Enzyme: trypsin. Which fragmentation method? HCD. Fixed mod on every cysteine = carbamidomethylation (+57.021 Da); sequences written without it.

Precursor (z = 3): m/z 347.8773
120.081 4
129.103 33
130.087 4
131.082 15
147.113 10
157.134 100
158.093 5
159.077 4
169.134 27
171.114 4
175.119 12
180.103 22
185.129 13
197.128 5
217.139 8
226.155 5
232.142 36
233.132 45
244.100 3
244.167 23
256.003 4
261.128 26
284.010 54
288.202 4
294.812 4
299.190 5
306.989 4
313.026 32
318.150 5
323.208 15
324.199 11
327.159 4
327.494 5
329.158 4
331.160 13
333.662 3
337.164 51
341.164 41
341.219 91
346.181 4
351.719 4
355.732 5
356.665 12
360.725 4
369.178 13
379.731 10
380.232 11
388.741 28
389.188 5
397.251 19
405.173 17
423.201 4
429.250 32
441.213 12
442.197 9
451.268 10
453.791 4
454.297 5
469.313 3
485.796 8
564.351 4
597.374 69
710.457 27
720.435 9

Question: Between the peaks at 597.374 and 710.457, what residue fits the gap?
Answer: The gap equals 113.083 and corresponds to leucine or isoleucine (L/I), which has a residue mass of 113.084.

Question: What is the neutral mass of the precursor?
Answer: (m/z − 1.00728) × 3 = 1040.610 Da.

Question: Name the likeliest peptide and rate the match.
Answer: AIM[Oxidation]LGAKPPK
Match probability: 99%

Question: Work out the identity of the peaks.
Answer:
  129.103 y1-H2O+
  130.087 y1-NH3+
  147.113 y1+
  157.134 a2+
  171.114 y3++
  185.129 b2+
  226.155 y2-H2O+
  244.167 y2+
  299.190 y6++
  318.150 M[Oxidation]LG internal
  323.208 y3-H2O+
  324.199 y9+++
  341.219 y3+
  355.732 y7++
  389.188 M[Oxidation]LGA internal
  397.251 y8-CH4SO++
  429.250 y8++
  453.791 y9-CH4SO++
  469.313 y4+
  485.796 y9++
  597.374 y6+
  710.457 y7+